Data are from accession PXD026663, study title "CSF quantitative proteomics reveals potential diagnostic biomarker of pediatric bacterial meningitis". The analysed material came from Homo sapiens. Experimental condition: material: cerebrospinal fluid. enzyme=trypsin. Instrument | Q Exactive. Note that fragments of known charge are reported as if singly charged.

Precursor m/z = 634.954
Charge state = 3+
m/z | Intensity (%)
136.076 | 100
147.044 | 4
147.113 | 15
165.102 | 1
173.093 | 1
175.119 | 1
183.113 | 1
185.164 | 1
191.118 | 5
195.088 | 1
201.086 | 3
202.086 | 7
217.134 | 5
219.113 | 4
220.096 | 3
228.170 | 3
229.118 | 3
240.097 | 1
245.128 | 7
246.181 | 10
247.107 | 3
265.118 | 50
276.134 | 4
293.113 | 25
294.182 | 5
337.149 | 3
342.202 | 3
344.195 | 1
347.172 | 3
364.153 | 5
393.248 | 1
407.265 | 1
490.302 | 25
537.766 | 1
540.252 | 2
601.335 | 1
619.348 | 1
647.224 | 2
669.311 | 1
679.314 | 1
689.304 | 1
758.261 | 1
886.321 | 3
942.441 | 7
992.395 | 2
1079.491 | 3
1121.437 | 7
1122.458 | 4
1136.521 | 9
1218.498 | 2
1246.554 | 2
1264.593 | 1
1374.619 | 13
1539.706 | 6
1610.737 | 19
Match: YEAFQQGHC[Carbamidomethyl]YEPFVK
Match confidence: confident, 99%
Chemical formula: C88H119N21O25S
Theoretical neutral mass: 1901.8407 Da
Matched intensity: 85%
Bond coverage: 12 of 14
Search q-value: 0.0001
Organism: Homo sapiens
Ion assignments:
136.076	Y immonium
265.118	a2
293.113	b2
490.302	y4
1610.737	y13
147.113	y1
1374.619	y11-H2O
246.181	y2
1136.521	y9
245.128	int. PF
942.441	y7
1121.437	b9
1539.706	y12
191.118	int. AF-CO
217.134	int. PF-CO
364.153	b3
219.113	int. AF
276.134	int. FQ
228.170	y2-H2O
1079.491	y8
201.086	int. EA
347.172	int. AFQ
1246.554	y10-H2O
540.252	y8++
344.195	int. PFV
393.248	y3
601.335	y5-H2O
619.348	y5
1264.593	y10
195.088	int. GH
173.093	int. EA-CO